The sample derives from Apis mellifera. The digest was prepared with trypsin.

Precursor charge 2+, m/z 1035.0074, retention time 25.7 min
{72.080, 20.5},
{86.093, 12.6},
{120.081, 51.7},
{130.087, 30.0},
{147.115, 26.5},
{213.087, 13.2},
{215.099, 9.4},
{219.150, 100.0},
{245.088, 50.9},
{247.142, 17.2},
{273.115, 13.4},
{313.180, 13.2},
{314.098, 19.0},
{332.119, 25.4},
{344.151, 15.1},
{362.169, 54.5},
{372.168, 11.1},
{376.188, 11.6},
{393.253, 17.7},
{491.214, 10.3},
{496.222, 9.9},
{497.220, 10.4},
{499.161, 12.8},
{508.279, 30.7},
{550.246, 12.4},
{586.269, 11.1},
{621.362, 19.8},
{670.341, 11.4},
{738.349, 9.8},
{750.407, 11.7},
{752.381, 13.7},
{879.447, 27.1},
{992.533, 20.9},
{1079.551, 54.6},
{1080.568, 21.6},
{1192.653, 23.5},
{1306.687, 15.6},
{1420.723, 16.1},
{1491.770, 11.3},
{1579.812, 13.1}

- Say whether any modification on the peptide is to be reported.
  No, none.

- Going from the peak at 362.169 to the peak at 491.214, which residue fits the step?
  The gap equals 129.045 and corresponds to glutamate (E), which has a residue mass of 129.043.

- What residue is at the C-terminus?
  Lysine, written K.

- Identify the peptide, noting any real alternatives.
  FVDESANNLSIEELDFVK
Reliability: high, 99%

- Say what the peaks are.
  immonium V (72.080) | immonium L/I (86.093) | immonium F (120.081) | y1-NH3 (130.087) | y1 (147.115) | internal-VD (215.099) | a2 (219.150) | b2 (247.142) | internal-SAN (273.115) | internal-VDE (344.151) | b3 (362.169) | internal-LDF (376.188) | y3 (393.253) | b4 (491.214) | y4 (508.279) | y5 (621.362) | y6 (750.407) | y7 (879.447) | y8 (992.533) | y9 (1079.551) | y9 M+1 (1080.568) | y10 (1192.653) | y11 (1306.687) | y12 (1420.723) | y13 (1491.770)

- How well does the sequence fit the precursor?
  The calculated m/z equals 1035.0073; accordingly, the error equals +0.1 ppm.

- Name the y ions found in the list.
  y1, y3, y4, y5, y6, y7, y8, y9, y10, y11, y12 and y13.

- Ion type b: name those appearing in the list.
  b2, b3 and b4.